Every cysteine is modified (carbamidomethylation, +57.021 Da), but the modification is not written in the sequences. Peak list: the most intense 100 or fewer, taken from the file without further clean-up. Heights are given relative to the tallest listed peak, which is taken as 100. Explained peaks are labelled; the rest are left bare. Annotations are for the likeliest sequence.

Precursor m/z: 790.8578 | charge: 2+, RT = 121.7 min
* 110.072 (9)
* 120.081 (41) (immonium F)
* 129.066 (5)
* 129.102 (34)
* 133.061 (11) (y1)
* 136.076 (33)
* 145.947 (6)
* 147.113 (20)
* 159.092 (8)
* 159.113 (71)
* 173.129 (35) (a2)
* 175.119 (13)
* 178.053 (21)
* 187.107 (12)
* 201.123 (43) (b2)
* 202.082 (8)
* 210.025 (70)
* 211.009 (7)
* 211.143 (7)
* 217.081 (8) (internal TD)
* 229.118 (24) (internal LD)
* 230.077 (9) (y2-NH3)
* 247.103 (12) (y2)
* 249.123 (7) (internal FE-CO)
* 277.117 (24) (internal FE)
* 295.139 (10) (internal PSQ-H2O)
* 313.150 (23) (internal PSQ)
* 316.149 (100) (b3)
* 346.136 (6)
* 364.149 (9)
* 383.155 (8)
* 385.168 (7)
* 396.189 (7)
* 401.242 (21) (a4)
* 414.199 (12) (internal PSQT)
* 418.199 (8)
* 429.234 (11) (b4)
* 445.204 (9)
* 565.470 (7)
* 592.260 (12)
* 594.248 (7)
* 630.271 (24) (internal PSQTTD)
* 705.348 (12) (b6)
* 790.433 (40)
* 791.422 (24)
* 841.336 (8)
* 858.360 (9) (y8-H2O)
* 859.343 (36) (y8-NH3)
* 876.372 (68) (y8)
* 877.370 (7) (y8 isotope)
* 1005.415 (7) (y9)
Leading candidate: SLDIFEPSQTTDNN, high
Calculated monoisotopic mass: 1579.7002 Da; Precursor mass error: +0.5 ppm; Explained intensity: 54%; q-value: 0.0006; From protein: LD37516p (Dmel\CG11771, Q9VC06); Location: 717-730; Taxon: Drosophila melanogaster; Precursor neutral mass: 1579.701 Da; Stretches of unproven order: S1-L2, P7-D12

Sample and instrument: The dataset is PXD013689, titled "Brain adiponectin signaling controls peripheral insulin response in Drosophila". Taxon: Drosophila melanogaster. Sample details: material: whole larvae lysate; extract: anti-Myc immunoprecipitation. The digest was prepared with trypsin. Spectrometer: Q Exactive.